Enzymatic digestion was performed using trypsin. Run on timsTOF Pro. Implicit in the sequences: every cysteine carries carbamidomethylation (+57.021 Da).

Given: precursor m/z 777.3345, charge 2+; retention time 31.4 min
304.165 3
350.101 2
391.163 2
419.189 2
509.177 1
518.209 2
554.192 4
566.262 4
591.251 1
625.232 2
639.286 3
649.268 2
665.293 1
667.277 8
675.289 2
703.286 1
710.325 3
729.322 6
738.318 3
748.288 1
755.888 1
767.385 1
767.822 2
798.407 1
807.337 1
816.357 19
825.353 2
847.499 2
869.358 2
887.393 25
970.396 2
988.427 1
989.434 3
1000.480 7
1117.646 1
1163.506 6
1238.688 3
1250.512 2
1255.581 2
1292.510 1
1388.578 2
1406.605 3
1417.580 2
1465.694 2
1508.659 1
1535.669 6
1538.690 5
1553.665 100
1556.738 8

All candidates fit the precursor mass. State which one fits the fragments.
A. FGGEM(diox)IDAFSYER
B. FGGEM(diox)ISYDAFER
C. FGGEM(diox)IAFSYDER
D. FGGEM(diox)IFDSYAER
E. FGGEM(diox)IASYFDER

E

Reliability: highly likely, 90%
Peak annotations: y2+ 304.165, internal GEM(diox) 350.101, b4+ 391.163, y3+ 419.189, b5+ 554.192, y4+ 566.262, a6+ 639.286, b6-H2O+ 649.268, b6+ 667.277, y11++ 675.289, a7+ 710.325, y5+ 729.322, b7+ 738.318, b8-H2O+ 807.337, y6+ 816.357, b8+ 825.353, y7+ 887.393, b9-H2O+ 970.396, b9+ 988.427, y8+ 1000.480, y9+ 1163.506, b11+ 1250.512, y12-H2O+ 1388.578, y12+ 1406.605, prec+ 1553.665